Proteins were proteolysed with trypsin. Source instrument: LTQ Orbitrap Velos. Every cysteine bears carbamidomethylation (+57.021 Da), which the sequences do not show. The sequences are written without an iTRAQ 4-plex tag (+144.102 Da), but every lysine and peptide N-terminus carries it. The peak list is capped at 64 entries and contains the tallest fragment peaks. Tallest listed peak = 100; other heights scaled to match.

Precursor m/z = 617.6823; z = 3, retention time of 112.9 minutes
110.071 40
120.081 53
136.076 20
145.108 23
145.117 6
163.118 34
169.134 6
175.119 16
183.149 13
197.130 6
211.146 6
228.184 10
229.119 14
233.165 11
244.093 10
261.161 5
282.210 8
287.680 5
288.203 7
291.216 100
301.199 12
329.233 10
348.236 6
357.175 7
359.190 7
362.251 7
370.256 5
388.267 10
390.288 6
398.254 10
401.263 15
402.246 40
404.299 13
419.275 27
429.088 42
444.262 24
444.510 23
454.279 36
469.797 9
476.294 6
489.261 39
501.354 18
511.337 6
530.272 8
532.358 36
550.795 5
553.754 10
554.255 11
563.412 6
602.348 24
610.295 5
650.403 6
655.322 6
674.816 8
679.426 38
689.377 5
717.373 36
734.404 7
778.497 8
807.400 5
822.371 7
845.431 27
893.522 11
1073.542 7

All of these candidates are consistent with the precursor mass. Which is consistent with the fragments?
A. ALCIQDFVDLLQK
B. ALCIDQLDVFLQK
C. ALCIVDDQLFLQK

ALCIDQLDVFLQK, candidate B. Matched b and y ions by option: 7 for A, 12 for B and 7 for C.

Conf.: confident, 99%
Peaks accounted for: y1 = 291.216, immonium F = 120.081, y2-17 = 402.246, b3 = 489.261, y4 = 679.426, y3 = 532.358, b5 = 717.373, b6 = 845.431, y2 = 419.275, b4 = 602.348, y2-18 = 401.263, int(ID) = 229.119, int(FL-28) = 233.165, y6 = 893.522, int(DQ) = 244.093, b2 = 329.233, y5 = 778.497, b8 = 1073.542, int(IDQ) = 357.175, a5 = 689.377, int(FL) = 261.161